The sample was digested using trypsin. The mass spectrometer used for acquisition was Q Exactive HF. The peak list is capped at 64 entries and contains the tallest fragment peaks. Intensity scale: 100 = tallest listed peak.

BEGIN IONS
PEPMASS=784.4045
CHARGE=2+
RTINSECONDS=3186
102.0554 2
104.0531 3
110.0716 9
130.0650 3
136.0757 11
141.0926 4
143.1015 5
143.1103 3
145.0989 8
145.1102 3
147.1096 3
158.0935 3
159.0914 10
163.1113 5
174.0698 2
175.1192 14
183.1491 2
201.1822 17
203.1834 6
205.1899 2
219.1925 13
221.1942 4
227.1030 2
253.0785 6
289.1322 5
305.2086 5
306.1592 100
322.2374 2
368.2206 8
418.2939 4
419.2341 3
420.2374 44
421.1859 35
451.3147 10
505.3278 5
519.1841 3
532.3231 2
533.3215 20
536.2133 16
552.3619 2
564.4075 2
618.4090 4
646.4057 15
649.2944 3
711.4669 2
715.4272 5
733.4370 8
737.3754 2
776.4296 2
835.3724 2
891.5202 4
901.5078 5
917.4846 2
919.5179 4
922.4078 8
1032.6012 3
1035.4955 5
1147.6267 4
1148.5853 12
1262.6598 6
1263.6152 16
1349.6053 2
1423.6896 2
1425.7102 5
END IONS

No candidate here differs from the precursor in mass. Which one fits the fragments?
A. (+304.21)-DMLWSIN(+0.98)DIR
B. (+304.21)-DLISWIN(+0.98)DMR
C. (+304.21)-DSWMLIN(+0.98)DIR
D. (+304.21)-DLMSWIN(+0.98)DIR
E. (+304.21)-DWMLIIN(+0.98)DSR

(B)
Matches (b and y ions) = 3 for A, 17 for B, 3 for C, 5 for D and 3 for E.

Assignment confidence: very strong
Labelled peaks: 175.12 is y1 +R, 306.16 is y2 +M, 421.19 is y3 +D, 536.21 is y4 +N(+0.98), 649.29 is y5 +I, 835.37 is y6 +W, 922.41 is y7 +S, 1035.50 is y8 +I, 1148.59 is y9 +L, 420.24 is b1 +(+304.21)-D, 533.32 is b2 +L, 646.41 is b3 +I, 733.44 is b4 +S, 919.52 is b5 +W, 1032.60 is b6 +I, 1147.63 is b7 +N(+0.98), 1262.66 is b8 +D, 158.09 is y1-NH3, 289.13 is y2-NH3, 519.18 is y4-NH3, 715.43 is b4-H2O, 901.51 is b5-H2O, 505.33 is a2, 618.41 is a3, 891.52 is a5, 104.05 is immonium M, 159.09 is immonium W